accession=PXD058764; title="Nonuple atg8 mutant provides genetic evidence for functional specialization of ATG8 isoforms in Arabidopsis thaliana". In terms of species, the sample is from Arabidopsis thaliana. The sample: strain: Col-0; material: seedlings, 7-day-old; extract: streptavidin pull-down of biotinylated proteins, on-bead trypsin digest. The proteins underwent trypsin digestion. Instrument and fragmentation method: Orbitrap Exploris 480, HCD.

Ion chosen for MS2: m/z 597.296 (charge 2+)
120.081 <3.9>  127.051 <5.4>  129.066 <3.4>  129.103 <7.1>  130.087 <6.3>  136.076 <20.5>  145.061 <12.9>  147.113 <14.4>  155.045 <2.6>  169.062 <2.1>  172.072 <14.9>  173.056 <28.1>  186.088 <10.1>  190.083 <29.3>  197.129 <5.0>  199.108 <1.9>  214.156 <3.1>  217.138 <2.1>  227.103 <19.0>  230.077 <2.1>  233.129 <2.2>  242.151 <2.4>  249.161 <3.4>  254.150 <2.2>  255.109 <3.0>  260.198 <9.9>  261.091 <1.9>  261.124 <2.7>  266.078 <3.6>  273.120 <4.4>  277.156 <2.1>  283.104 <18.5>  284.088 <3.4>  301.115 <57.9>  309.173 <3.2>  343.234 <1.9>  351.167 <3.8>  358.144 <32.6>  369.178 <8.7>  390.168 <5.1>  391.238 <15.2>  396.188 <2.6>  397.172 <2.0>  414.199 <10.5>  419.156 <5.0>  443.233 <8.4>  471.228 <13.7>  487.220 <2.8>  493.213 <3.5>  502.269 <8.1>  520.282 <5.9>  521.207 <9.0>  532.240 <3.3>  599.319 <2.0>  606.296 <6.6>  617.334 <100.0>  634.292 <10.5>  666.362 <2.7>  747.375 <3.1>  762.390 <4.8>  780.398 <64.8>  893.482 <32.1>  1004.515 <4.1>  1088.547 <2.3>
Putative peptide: DGQLYPEMIK - 99%
Modified residues: none; Monoisotopic mass: 1192.5798 Da; Intensity explained: 80%; Backbone bonds with an ion: 8 of 9; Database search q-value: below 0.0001; Neutral mass: 1192.577 Da; Residues the ladder does not order: D1-G2
Identified fragments: 129.103 y1-H2O+, 130.087 y1-NH3+, 136.076 imm. Y, 145.061 a2+, 147.113 y1+, 155.045 b2-H2O+, 173.056 b2+, 186.088 GQ internal, 199.108 PE-CO internal, 214.156 QL-CO internal, 227.103 PE internal, 233.129 YP-CO internal, 242.151 QL internal, 249.161 LY-CO internal, 260.198 y2+, 261.091 EM internal, 261.124 YP internal, 273.120 a3+, 277.156 LY internal, 283.104 b3-H2O+, 284.088 b3-NH3+, 301.115 b3+, 309.173 y5++, 358.144 PEM internal, 390.168 YPE internal, 391.238 y3+, 396.188 b4-H2O+, 397.172 b4-NH3+, 414.199 b4+, 471.228 PEMI internal, 502.269 y4-H2O+, 520.282 y4+, 521.207 YPEM internal, 599.319 y5-H2O+, 617.334 y5+, 762.390 y6-H2O+, 780.398 y6+, 893.482 y7+, 1004.515 y8-NH3+